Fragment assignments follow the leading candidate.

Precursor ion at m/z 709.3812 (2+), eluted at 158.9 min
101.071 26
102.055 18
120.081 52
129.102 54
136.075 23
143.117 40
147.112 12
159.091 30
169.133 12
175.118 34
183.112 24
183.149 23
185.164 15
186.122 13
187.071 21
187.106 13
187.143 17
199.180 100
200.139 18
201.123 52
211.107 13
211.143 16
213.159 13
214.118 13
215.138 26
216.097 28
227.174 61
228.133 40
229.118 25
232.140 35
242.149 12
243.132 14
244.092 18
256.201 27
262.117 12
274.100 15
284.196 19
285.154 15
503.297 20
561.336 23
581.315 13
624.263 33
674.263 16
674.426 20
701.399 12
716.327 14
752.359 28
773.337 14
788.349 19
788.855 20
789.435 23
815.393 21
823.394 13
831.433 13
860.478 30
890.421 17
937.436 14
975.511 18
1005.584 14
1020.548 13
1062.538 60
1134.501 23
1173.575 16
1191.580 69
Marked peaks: 175.118 -> y1 +R, 561.336 -> y5, 674.426 -> y6 +L, 789.435 -> y7 +D, 860.478 -> y8 +A, 975.511 -> y9 +D, 1062.538 -> y10 +S, 1191.580 -> y11 +E, 227.174 -> b2 +LL, 1173.575 -> y11-H2O, 199.180 -> a2, 274.100 -> internal SDA, 102.055 -> immonium E
Possible peptides:
  LLESDADLTTALR (secure, 99%)
Modifications: none | Chemical formula: C60H104N16O23 | Intensity explained: 31% | Cleavages seen: 8 of 12 | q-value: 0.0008 | Precursor neutral mass: 1416.748 Da | Residues whose order the peaks leave open: T9-L12

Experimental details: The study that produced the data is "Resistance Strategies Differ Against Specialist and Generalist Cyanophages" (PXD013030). The sample: organism: Synechococcus; treatment: cyanophage infection. Proteolysis was carried out with trypsin. Mass spectrometer: Q Exactive. Fragmentation method: HCD.